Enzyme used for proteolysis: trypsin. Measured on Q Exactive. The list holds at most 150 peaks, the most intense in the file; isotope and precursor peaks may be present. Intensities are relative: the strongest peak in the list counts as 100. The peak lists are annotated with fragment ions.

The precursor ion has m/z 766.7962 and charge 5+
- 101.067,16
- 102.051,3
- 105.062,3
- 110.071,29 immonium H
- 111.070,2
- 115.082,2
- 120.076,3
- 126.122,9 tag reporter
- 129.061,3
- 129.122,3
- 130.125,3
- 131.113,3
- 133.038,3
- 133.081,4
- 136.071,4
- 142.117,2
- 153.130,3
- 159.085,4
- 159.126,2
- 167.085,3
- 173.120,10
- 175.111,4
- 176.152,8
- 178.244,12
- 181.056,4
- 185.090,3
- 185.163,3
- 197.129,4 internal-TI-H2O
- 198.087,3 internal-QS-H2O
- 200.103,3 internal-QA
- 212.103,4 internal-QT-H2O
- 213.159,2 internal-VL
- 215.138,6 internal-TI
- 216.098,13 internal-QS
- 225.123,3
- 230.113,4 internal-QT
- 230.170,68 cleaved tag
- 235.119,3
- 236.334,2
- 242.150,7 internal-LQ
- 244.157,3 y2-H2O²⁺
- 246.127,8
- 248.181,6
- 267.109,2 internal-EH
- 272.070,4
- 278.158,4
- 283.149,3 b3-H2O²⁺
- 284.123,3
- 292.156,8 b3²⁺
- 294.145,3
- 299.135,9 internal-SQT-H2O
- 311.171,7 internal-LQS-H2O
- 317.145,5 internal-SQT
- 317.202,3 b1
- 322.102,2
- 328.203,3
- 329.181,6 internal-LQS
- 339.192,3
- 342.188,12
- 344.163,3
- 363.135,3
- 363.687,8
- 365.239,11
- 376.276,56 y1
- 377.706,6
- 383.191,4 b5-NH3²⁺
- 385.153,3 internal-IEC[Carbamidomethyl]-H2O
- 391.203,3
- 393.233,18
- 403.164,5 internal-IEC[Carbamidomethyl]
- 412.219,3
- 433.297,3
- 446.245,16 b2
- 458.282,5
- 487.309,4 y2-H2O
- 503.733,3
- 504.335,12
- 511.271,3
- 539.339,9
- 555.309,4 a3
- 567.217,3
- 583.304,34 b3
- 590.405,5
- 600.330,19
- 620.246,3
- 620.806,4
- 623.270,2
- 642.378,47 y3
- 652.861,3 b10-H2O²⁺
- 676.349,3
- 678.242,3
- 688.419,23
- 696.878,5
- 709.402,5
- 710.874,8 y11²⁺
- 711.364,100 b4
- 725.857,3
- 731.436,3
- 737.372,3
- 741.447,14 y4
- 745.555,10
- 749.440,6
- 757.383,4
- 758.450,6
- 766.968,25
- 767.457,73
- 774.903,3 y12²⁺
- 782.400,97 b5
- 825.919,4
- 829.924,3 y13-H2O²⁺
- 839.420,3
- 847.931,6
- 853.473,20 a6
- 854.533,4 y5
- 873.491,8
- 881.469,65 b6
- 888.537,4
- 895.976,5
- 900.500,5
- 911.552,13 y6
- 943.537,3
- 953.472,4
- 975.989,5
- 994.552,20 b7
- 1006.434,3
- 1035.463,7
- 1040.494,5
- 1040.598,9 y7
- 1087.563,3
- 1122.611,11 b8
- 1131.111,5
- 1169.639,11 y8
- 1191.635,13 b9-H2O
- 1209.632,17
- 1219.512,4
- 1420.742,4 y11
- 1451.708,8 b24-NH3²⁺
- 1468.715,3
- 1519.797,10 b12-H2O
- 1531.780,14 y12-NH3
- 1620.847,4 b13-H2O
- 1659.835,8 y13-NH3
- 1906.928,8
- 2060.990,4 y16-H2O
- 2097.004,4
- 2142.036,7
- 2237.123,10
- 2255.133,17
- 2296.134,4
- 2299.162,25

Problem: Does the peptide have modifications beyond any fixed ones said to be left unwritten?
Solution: Yes, as follows: a TMT 6/10/11-plex tag on the N-terminus, carbamidomethylation on C16 and a TMT 6/10/11-plex tag on K30.

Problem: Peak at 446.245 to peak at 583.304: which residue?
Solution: They sit 137.059 apart, and that matches histidine (H) (residue mass 137.059).

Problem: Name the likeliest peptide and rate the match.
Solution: [TMT6plex]-SEHQAVLQSLSQTIEC[Carbamidomethyl]LQQGGHEEGLVHEK[TMT6plex] (very strong, 99%)

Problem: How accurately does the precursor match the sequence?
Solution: The m/z calculates to 766.7967, so the error is -0.6 ppm.

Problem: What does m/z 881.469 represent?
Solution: The annotation at m/z 881.469 is b6, which stands for the first 6 residues (SEHQAV), charge 1+.